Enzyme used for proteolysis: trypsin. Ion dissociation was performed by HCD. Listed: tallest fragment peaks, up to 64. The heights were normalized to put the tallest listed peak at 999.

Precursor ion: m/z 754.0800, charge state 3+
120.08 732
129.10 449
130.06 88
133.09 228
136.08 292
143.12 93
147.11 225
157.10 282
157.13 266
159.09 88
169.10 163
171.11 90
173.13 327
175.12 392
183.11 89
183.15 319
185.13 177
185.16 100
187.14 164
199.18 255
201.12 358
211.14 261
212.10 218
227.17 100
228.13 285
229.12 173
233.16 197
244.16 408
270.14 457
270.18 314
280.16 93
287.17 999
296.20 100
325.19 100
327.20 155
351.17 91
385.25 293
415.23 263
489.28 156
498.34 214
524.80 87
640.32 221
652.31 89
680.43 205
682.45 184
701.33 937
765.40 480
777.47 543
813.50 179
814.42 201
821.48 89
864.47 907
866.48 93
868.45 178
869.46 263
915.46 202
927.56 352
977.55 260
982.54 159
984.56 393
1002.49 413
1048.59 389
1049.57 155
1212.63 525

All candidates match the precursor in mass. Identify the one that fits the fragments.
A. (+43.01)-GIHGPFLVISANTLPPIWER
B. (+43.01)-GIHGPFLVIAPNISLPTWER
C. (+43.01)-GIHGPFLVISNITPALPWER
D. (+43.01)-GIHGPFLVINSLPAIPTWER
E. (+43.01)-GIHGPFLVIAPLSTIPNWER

E.

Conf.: fairly high
Peak assignments:
175.12,y1+
701.33,y5+
814.42,y6+
915.46,y7+
1002.49,y8+
1212.63,y10+
351.17,b3+
652.31,b6+
765.40,b7+
864.47,b8+
977.55,b9+
489.28,b9++
1048.59,b10+
524.80,b10++
325.19,int. IPN
415.23,int. GPFL
120.08,immonium F
159.09,immonium W